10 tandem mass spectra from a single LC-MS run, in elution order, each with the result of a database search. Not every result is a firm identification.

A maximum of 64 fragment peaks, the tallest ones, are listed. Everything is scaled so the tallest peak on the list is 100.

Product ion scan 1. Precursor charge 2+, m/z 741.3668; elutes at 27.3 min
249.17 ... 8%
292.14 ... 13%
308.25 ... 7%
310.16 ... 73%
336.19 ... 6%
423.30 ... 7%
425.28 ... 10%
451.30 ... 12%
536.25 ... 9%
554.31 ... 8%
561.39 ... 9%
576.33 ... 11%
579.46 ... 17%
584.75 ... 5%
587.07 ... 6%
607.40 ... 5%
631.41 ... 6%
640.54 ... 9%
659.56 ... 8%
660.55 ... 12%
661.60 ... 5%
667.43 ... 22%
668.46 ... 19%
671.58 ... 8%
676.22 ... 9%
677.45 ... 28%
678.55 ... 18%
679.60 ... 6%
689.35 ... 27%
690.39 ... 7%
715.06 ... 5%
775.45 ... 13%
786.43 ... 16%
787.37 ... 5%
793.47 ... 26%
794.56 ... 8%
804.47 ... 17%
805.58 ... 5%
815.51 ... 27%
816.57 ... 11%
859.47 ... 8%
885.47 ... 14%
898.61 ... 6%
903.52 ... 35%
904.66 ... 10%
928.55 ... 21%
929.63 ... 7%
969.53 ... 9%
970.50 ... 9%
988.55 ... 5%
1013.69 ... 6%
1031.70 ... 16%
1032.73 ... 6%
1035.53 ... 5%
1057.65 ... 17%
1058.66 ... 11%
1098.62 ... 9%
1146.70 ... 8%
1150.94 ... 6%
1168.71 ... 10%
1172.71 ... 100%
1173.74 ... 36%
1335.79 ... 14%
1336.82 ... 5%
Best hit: ALEHKVDLEDYK plus a sodium ion in place of a proton (+21.982 Da), site not determined
Estimated confidence: fairly confident
Marked peaks: y2+ at 310.16; y3+ at 425.28; y4+ at 554.31; y5+ at 667.43; y6+ at 804.47; y7+ at 903.52; y8+ at 1031.70; y9+ at 1168.71; b4+ at 451.30; b5+ at 579.46; b6+ at 678.55; b7+ at 815.51; b8+ at 928.55; b9+ at 1057.65; b10+ at 1172.71; b11+ at 1335.79; y6-H2O+ at 786.43; y7-H2O+ at 885.47; y8-H2O+ at 1013.69; y10-H2O++ at 640.54; b5-H2O+ at 561.39; b6-H2O+ at 660.55; a4+ at 423.30; b6+ isotope at 679.60; y6+ isotope at 805.58; b7+ isotope at 816.57; y7+ isotope at 904.66; b8+ isotope at 929.63; y8+ isotope at 1032.73; b9+ isotope at 1058.66; b10+ isotope at 1173.74; b11+ isotope at 1336.82

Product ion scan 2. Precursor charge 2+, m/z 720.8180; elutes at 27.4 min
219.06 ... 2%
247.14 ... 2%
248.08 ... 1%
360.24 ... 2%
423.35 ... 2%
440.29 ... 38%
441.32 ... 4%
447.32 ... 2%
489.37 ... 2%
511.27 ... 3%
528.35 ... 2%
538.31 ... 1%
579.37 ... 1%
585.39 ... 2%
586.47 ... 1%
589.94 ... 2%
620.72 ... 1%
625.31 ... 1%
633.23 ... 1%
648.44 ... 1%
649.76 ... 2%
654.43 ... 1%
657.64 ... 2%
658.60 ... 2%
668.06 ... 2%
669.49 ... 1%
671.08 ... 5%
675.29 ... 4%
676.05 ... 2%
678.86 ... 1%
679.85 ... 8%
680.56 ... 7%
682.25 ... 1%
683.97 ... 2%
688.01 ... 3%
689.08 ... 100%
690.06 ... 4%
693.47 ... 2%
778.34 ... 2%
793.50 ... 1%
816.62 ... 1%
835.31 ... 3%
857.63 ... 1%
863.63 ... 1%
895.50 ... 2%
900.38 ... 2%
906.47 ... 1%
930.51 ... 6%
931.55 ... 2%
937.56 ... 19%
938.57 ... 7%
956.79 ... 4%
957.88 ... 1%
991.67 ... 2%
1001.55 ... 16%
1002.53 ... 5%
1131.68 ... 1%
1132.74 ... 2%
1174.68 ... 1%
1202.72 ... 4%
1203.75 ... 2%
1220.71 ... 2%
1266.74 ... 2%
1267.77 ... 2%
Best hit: M[Oxidation]VLENFGGDGHAR with a sodium ion in place of a proton (+21.982 Da); the site is not settled
Estimated confidence: fairly confident
Marked peaks: y4+ at 440.29; y9+ at 930.51; b3+ at 360.24; b4+ at 511.27; b9+ at 1001.55; y4-NH3+ at 423.35; y4+ isotope at 441.32; y9+ isotope at 931.55; b9+ isotope at 1002.53

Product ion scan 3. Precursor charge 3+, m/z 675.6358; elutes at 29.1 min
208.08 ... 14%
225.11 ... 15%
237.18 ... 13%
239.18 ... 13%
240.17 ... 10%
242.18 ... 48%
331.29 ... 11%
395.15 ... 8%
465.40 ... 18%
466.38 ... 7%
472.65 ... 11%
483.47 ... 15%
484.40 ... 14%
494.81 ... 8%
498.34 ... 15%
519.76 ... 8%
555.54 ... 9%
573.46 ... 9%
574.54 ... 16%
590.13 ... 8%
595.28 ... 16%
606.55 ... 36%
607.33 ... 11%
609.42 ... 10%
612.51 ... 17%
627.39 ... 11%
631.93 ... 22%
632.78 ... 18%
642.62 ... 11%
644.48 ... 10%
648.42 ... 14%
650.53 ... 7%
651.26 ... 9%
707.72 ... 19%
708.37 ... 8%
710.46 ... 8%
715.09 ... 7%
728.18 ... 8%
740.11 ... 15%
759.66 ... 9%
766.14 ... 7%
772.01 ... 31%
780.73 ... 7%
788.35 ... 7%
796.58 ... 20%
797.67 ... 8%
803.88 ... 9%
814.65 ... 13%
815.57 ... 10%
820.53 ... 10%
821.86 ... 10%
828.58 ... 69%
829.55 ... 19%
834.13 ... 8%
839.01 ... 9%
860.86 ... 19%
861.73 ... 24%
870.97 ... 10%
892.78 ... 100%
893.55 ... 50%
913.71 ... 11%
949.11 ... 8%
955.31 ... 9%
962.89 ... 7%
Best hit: IQKLESDVSTQM[Oxidation]EYC[Carbamidomethyl]R + a sodium ion in place of a proton (+21.982 Da) (site open)
Estimated confidence: fairly confident
Marked peaks: y3+ at 498.34; y9++ at 606.55; y11++ at 707.72; y12++ at 772.01; y13++ at 828.58; y14++ at 892.78; b2+ at 242.18; b4+ at 483.47; b5+ at 612.51; b7+ at 814.65; b8+ at 913.71; b4-H2O+ at 465.40; b7-H2O+ at 796.58; b7-H2O+ isotope at 797.67

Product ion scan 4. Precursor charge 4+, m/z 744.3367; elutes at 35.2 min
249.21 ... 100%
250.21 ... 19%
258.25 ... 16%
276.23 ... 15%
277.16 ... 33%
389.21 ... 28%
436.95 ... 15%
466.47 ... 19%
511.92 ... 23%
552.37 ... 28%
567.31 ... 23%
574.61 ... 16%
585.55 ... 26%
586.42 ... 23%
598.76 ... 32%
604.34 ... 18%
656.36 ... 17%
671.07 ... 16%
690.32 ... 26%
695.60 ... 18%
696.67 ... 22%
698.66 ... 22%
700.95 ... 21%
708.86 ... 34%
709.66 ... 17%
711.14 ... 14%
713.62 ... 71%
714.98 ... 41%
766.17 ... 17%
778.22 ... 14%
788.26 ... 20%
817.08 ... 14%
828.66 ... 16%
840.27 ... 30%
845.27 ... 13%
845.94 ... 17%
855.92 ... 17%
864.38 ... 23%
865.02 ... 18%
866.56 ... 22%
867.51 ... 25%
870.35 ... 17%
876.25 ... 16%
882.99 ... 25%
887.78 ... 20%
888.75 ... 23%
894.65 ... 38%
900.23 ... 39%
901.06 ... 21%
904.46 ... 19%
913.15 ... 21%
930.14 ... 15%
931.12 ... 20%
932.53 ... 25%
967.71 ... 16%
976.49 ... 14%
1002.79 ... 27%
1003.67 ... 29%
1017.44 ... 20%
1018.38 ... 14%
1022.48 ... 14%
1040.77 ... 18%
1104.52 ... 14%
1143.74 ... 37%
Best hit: YIC[Carbamidomethyl]DHQDALSSKLKEC[Carbamidomethyl]C[Carbamidomethyl]DKPVLEK and a calcium ion in place of two protons (+37.947 Da), position not fixed by the fragments
Estimated confidence: fairly confident
Marked peaks: y2+ at 276.23; y5+ at 585.55; y6+ at 713.62; y7+ at 866.56; y15++ at 930.14; y17++ at 1022.48; y19++ at 1143.74; y22+++ at 900.23; b2+ at 277.16; b4+ at 552.37; b7+ at 932.53; b8+ at 1003.67; y2-H2O+ at 258.25; y6-H2O+ at 695.60; b12-H2O++ at 700.95; a2+ at 249.21

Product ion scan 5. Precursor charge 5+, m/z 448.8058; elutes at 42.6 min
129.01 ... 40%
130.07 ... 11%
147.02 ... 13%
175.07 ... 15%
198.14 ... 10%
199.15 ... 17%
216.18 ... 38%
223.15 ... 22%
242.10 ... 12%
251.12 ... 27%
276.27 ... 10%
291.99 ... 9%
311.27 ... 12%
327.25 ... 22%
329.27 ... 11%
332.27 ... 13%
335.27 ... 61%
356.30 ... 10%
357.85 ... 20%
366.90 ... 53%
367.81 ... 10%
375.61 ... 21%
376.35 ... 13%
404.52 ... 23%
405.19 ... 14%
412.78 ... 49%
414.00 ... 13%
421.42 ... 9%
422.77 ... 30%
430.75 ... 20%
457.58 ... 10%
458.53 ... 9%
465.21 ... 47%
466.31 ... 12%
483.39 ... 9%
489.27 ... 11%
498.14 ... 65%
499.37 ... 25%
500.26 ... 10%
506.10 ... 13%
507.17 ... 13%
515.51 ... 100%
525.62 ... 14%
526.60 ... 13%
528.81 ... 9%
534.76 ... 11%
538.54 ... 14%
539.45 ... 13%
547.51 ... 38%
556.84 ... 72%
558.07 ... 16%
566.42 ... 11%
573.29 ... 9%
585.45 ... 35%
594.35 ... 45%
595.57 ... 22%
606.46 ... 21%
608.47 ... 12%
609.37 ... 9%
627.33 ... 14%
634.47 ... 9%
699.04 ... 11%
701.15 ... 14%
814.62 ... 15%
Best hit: SKIQKLESDVSTQMEYC[Carbamidomethyl]R + a calcium ion in place of two protons (+37.947 Da) (site open)
Estimated confidence: fairly confident
Marked peaks: y1+ at 175.07; y2+ at 335.27; y3+ at 498.14; y8++ at 556.84; y9++ at 606.46; b2+ at 216.18; b3+ at 329.27; b5+ at 585.45; b9++ at 515.51; b11++ at 608.47; b2-H2O+ at 198.14; b2-NH3+ at 199.15; b3-H2O+ at 311.27

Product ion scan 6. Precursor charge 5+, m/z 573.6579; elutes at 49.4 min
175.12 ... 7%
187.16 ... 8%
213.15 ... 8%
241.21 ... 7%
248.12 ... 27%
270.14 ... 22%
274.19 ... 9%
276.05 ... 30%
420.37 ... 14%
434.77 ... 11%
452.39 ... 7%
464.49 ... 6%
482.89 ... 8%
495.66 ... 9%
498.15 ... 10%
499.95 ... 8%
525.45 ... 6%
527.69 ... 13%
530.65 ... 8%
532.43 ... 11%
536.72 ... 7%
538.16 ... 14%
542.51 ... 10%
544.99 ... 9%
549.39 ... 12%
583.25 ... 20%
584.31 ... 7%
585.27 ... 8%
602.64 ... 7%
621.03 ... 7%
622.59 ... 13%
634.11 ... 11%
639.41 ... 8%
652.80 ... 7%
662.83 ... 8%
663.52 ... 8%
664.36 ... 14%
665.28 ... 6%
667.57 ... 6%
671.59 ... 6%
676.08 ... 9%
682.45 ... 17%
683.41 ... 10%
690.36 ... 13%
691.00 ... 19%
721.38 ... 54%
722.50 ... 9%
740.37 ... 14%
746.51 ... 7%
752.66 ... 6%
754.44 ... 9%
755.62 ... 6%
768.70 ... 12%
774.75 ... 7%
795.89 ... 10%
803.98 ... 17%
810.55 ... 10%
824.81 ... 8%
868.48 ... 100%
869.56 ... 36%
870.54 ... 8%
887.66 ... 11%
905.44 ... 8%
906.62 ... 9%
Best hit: TC[Carbamidomethyl]VADESHAGC[Carbamidomethyl]EKSLHTLFGDELC[Carbamidomethyl]K
Estimated confidence: leaning
Lower-ranked matches: TC[Propionamide]VADESHAGC[Carbamidomethyl]DKSLHTLFGDELC[Carbamidomethyl]K (doubtful)
Marked peaks for the first candidate: y3+ at 420.37; y4+ at 549.39; y5+ at 664.36; y6+ at 721.38; y7+ at 868.48; y7++ at 434.77; y5+ isotope at 665.28; y6+ isotope at 722.50; y7+ isotope at 869.56

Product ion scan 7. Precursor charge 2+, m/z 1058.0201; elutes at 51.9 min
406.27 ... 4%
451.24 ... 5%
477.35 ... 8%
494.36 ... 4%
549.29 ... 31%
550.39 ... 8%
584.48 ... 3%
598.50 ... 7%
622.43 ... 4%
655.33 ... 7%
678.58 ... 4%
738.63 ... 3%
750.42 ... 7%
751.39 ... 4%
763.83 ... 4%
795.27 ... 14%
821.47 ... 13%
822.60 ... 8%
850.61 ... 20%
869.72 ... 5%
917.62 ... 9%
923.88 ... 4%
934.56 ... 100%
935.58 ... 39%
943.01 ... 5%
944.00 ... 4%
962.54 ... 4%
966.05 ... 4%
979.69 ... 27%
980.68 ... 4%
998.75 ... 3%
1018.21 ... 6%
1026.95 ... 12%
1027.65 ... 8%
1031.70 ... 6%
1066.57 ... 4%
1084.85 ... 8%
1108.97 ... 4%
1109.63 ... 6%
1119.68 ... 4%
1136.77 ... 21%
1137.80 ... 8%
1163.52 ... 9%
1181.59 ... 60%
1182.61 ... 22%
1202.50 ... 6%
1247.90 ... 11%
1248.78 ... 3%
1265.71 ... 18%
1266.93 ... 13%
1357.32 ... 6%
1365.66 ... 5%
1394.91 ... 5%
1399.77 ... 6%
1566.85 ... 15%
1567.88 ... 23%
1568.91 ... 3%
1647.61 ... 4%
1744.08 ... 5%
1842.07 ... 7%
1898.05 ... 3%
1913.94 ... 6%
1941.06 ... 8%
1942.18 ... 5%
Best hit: LAKVDATEESDLAQQYGVR with a sodium ion in place of a proton (+21.982 Da) (unlocalised)
Estimated confidence: fairly confident
Marked peaks: y4+ at 494.36; y5+ at 622.43; y6+ at 750.42; y7+ at 821.47; y8+ at 934.56; y10+ at 1136.77; y11+ at 1265.71; y12+ at 1394.91; y14+ at 1566.85; y17++ at 966.05; b5+ at 549.29; b8+ at 850.61; b9+ at 979.69; b10+ at 1066.57; b11+ at 1181.59; b13+ at 1365.66; b17+ at 1842.07; b18+ at 1941.06; y4-NH3+ at 477.35; y8-NH3+ at 917.62; y9-H2O+ at 1031.70; y10-NH3+ at 1119.68; y17-NH3+ at 1913.94; b9-NH3+ at 962.54; b11-H2O+ at 1163.52; b5+ isotope at 550.39; y6+ isotope at 751.39; y8+ isotope at 935.58; b9+ isotope at 980.68; y10+ isotope at 1137.80; b11+ isotope at 1182.61; b18+ isotope at 1942.18

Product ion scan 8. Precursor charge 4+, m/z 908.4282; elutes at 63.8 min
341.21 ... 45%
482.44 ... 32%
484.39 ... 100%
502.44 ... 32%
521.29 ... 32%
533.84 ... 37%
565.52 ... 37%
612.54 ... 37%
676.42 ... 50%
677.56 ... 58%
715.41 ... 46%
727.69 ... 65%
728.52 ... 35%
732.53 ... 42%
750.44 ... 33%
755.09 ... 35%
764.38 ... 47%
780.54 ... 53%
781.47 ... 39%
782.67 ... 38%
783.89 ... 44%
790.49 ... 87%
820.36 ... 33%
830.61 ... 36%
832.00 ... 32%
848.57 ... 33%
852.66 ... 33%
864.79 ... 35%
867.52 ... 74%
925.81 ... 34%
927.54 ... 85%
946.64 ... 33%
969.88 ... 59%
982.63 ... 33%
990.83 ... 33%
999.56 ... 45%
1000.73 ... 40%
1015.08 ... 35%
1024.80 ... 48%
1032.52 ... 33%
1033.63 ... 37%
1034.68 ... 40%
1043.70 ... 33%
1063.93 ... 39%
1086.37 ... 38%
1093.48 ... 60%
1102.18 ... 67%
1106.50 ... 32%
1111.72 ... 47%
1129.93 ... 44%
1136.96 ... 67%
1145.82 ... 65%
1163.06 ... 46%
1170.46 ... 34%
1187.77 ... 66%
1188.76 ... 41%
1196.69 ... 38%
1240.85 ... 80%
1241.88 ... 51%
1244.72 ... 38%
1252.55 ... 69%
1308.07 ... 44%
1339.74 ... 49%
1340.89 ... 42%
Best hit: LRVDKN[Deamidated]SWQEGDTYAC[Carbamidomethyl]VVMHEALHNHYTQK
Estimated confidence: doubtful
Lower-ranked matches: LRVDKNSWQEGDTYAC[Carbamidomethyl]VVMHEALHN[Deamidated]HYTQK (doubtful); LRVDKNSWQ[Deamidated]EGDTYAC[Carbamidomethyl]VVMHEALHNHYTQK (doubtful); LRVDKNSWQEGDTYAC[Carbamidomethyl]VVMHEALHNHYTQK as its M+1 isotope (doubtful)
Marked peaks for the first candidate: y5+ at 676.42; y6+ at 790.49; y7+ at 927.54; y9+ at 1111.72; y16++ at 969.88; y20++ at 1187.77; b4+ at 484.39; b5+ at 612.54; b12++ at 715.41

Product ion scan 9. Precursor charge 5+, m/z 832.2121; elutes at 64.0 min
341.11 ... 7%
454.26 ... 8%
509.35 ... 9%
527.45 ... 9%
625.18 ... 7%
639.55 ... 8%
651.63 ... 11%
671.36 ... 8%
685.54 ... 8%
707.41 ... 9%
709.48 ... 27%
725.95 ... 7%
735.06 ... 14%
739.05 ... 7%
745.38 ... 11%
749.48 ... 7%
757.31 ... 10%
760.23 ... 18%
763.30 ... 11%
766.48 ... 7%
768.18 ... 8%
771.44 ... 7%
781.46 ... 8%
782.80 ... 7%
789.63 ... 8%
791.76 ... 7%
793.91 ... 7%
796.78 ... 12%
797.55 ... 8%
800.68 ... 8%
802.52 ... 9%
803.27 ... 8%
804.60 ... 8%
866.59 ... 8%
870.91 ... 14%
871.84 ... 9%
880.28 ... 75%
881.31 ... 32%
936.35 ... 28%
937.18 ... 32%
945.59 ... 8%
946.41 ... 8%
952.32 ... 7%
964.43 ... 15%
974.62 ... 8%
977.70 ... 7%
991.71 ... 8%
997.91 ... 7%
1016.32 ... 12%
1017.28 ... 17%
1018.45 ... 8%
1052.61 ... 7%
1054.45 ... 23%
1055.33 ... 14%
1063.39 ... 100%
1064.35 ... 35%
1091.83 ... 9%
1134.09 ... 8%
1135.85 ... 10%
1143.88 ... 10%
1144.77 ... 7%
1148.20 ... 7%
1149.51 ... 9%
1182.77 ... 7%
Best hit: KPPDADGC[Carbamidomethyl]LHADPDLGVLC[Carbamidomethyl]PTGC[Carbamidomethyl]QLQDTLVKQERPVR as its M+1 isotope
Estimated confidence: tentative
Lower-ranked matches: KPPDADGC[Carbamidomethyl]LHADPDLGVLC[Carbamidomethyl]PTGC[Carbamidomethyl]QLQDTLVKQ[Deamidated]ERPVR (doubtful); KPPDADGC[Carbamidomethyl]LHADPDLGVLC[Carbamidomethyl]PTGC[Carbamidomethyl]Q[Deamidated]LQDTLVKQERPVR (doubtful); KPPDADGC[Carbamidomethyl]LHADPDLGVLC[Carbamidomethyl]PTGC[Carbamidomethyl]QLQ[Deamidated]DTLVKQERPVR (doubtful)
Marked peaks for the first candidate: y4+ at 527.45; y12++ at 735.06; y18++ at 1063.39; b14++ at 745.38; b17++ at 880.28; b19++ at 1016.32; b22++ at 1143.88; b22+++ at 763.30; y6-H2O+ at 766.48; b5+ or y4-H2O+ at 509.35; b18++ or b9-H2O+ at 936.35

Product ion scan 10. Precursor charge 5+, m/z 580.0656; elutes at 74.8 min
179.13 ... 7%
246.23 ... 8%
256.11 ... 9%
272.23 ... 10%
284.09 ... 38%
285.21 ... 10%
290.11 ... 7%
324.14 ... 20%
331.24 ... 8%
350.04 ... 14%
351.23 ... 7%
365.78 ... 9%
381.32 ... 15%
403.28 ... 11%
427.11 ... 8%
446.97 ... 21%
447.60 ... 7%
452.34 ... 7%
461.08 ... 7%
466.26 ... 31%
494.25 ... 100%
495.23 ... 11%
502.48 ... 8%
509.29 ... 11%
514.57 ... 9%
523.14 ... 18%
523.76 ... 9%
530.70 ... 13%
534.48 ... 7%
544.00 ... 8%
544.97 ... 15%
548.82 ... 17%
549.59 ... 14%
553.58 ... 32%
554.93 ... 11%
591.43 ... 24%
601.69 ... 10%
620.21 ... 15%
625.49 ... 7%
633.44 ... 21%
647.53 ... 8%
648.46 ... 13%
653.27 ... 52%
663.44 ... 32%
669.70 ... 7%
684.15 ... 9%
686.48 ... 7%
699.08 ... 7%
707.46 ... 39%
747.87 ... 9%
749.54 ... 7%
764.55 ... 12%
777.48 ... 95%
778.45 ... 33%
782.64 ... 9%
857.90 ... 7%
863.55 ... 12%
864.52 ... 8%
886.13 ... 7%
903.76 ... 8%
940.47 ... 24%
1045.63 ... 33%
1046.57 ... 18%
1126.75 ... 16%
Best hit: YC[Carbamidomethyl]GIPGEYWLGNDKISQLTNM[Oxidation]GPTK with a calcium ion in place of two protons (+37.947 Da); the site is not settled
Estimated confidence: fairly confident
Marked peaks: y6+ at 663.44; y7+ at 764.55; y14+++ at 534.48; y15+++ at 553.58; y16++ at 886.13; y17+++ at 653.27; y18+++ at 707.46; b2+ at 324.14; b3+ at 381.32; b4+ at 494.25; b5+ at 591.43; b6+ at 648.46; b7+ at 777.48; b8+ at 940.47; b9+ at 1126.75; b13++ at 782.64; a7+ at 749.54; b4+ isotope at 495.23; b7+ isotope at 778.45

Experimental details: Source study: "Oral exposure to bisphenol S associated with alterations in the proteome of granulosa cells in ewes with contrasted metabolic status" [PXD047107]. The sample material stems from Ovis aries. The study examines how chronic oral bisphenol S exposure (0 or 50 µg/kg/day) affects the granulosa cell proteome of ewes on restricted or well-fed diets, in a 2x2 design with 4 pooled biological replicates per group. The peptides result from digestion with trypsin. The data come from LTQ Orbitrap Velos. The fragment scans are low resolution (about ±0.5 m/z).